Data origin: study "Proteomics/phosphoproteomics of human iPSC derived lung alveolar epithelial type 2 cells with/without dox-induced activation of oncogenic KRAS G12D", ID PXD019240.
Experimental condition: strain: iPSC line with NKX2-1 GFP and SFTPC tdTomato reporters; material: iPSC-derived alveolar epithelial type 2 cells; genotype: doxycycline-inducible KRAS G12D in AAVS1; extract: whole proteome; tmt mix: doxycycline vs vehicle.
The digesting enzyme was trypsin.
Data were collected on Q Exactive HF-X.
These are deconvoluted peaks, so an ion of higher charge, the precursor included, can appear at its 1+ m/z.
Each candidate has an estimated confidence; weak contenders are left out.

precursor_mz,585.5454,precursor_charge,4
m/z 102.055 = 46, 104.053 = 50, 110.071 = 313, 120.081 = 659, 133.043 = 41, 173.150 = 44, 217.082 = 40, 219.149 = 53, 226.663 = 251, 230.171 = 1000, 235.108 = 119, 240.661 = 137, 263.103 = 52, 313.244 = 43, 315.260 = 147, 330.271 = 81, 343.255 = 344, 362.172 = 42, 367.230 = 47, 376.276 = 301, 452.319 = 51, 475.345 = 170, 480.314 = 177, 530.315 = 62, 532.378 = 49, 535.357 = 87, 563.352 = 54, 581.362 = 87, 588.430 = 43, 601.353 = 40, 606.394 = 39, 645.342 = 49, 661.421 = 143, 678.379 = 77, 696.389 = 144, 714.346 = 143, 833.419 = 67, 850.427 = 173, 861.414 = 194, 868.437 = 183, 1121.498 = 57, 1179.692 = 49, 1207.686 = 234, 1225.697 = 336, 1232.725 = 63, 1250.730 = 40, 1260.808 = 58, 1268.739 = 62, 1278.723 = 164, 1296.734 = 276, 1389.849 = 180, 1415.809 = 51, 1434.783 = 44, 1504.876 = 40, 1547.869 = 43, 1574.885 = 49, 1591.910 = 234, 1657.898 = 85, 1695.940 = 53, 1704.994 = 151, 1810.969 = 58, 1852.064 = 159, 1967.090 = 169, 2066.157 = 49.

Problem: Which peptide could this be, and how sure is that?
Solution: [+229.1629]-HMSEFMEC[+57.0215]NLNELVK[+229.1629] (prob. 0.99)

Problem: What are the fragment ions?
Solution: 102.06: imm E, 104.05: imm M, 110.07: imm H, 120.08: imm F, 133.04: imm C(cam), 230.17: intact tag, 367.23: b1, 376.28: y1, 475.35: y2, 588.43: y3, 714.35: b4, 833.42: a5, 861.41: b5, 1121.50: b7

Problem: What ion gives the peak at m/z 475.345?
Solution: The peak at m/z 475.345 is the ion y2, which here means the last 2 residues (VK), charge 1+.

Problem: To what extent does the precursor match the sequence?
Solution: A theoretical m/z of 585.5454 puts the error at 0.0 ppm.

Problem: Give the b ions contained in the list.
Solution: b1, b4, b5 and b7.